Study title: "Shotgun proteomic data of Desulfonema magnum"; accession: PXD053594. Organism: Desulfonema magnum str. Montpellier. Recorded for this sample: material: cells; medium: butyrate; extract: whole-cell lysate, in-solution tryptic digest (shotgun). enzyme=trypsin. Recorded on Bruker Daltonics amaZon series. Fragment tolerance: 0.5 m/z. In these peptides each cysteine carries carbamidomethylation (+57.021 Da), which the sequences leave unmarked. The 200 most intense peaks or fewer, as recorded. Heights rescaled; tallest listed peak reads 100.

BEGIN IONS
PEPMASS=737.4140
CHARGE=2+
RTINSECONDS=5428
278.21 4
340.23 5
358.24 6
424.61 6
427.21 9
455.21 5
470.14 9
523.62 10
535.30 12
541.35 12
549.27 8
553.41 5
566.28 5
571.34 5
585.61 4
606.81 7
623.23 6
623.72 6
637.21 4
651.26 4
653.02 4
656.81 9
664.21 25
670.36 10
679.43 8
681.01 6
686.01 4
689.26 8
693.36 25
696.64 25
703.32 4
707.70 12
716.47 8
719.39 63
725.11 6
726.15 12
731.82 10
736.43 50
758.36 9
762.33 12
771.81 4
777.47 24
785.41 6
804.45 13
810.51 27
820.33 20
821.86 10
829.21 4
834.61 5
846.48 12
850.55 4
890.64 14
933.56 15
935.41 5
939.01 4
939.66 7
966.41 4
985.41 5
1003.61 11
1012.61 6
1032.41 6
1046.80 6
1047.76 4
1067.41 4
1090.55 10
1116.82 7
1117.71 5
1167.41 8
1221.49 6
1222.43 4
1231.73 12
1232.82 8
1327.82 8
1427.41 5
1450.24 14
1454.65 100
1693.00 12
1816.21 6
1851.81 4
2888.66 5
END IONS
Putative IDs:
- NKDLLILEEQMK | 0.99
Modifications: none; Chemical formula: C64H112N16O21S; Theoretical neutral mass: 1472.7909 Da; Error: +15.3 ppm; Share of listed intensity explained: 22%; Bond coverage: 9 of 11; From protein: Oxidoreductase domain-containing protein (dnm_073740, A0A975BTD4); Neutral mass: 1472.813 Da; Residues whose order the peaks leave open: N1-K2, E9-Q10
Identified fragments:
  278.21 y2
  340.23 b3-H2O
  358.24 b3
  535.30 y4
  566.28 b5-H2O
  664.21 y5
  679.43 b6-H2O
  777.47 y6
  810.51 b7
  890.64 y7
  939.66 b8
  1003.61 y8
  1116.82 y9
  1117.71 y9 isotope
  1231.73 y10
  1232.82 y10 isotope
  1327.82 b11